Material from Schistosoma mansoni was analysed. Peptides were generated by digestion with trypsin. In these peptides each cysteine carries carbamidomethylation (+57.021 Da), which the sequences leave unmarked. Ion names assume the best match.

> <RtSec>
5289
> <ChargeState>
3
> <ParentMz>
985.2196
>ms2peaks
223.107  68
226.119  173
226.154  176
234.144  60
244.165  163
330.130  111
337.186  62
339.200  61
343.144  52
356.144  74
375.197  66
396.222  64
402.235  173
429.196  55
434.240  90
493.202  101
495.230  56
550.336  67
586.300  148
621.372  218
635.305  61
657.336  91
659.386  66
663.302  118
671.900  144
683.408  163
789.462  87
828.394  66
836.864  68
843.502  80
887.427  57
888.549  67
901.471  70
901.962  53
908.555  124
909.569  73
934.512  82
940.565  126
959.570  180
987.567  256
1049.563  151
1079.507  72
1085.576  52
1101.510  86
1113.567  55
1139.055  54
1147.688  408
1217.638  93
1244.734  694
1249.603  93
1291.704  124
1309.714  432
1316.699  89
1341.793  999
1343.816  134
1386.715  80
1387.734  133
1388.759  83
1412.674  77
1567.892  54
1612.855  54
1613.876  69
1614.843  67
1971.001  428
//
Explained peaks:
ion	m/z
y2 +SK	234.144
y4 +PA	402.235
y7 +PIA	683.408
y9 +PK	908.555
y12 +PAA	1147.688
y13 +P	1244.734
y14 +P	1341.793
b3 +AEE	330.130
b4 +V	429.196
b10	1049.563
b12 +PA	1217.638
b13 +V	1316.699
b14 +A	1387.734
b16 +PQ	1612.855
PPAA internal	337.186
VAPA internal	339.200
PQVA internal	396.222
PPPAA internal	434.240
PKPQV internal	550.336
PKPQVA internal	621.372
First choice: AEEVPKPQVAPAVAPQPPPAAPKPIAPASK, 0.90
Matched intensity: 45% | Neutral mass: 2952.637 Da